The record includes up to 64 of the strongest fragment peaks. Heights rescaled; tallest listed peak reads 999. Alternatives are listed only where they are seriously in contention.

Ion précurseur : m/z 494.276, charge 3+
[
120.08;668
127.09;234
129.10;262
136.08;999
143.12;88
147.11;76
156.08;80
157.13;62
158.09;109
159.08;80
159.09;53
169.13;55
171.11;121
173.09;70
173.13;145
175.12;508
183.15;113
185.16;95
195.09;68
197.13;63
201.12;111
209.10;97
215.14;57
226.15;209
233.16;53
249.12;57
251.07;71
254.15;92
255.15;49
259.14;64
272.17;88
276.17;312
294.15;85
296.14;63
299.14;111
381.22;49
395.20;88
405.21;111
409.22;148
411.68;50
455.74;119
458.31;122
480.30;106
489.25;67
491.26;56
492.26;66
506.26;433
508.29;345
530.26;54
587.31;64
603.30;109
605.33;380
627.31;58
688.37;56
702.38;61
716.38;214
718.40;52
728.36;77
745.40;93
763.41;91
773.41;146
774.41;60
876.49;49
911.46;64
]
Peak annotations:
175.12 y1 +R
276.17 y2 +T
405.21 y3 +E
506.26 y4 +T
605.33 y5 +V
718.40 y6 +I
215.14 b2 +LT
409.22 b4 +GH
508.29 b5 +V
763.41 b8 +PAS
876.49 b9 +I
158.09 y1-NH3
259.14 y2-NH3
587.31 y5-H2O
197.13 b2-H2O
254.15 b3-H2O
745.40 b8-H2O
381.22 a4
480.30 a5
296.14 internal TGH
395.20 internal TGHV
ID: LTGHVPASIVTETR
Probability correct: 99%
Mods: none
Theoretical neutral mass: 1479.8045 Da
Bond coverage: 9 of 13
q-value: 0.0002
Source protein: Cytohesin 2 (PTSG_06950, F2UF98)
Stretches of unproven order: L1-T2, G3-H4, P6-S8

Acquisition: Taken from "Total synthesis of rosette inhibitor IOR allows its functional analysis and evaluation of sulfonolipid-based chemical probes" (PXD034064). The digesting enzyme was trypsin.